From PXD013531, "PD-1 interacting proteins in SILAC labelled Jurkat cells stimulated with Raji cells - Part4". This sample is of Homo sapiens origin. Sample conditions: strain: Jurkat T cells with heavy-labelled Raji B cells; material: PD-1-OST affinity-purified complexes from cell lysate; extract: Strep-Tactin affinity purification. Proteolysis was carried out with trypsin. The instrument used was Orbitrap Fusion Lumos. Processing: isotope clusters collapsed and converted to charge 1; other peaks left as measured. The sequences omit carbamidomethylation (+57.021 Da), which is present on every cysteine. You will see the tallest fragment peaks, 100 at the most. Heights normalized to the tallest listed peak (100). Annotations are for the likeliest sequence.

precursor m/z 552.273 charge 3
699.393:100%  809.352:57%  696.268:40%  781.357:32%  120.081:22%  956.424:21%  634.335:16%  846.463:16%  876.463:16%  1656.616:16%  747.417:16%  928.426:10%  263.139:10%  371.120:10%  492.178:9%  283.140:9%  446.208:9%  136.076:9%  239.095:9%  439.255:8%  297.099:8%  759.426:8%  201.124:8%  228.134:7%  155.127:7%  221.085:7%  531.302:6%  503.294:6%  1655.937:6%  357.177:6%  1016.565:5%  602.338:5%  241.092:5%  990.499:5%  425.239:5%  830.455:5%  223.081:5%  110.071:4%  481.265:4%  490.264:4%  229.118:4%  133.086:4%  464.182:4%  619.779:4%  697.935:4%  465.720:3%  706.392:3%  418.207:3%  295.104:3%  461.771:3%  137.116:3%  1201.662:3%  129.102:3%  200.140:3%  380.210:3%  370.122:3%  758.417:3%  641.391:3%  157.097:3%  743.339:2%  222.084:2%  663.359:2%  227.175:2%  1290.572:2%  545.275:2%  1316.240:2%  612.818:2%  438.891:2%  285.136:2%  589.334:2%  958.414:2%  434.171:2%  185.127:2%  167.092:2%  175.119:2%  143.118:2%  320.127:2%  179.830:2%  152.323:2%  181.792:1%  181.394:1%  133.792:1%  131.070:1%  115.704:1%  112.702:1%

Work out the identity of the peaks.
155.127	y1
531.302	y4
602.338	y5
699.393	y6
846.463	y7
1016.565	y9
492.178	b4
320.127	b5(2+)
696.268	b6
809.352	b7
956.424	b8
619.779	b11(2+)
137.116	y1-18
464.182	a4
781.357	a7
928.426	a8
263.139	internal-YV
283.140	internal-PAN
285.136	internal-HF
545.275	internal-PANYV
110.071	immonium H
120.081	immonium F
136.076	immonium Y

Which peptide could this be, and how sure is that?
CHGHFGLFPANYVK[Label:13C(6)15N(2)] (prob. 0.99)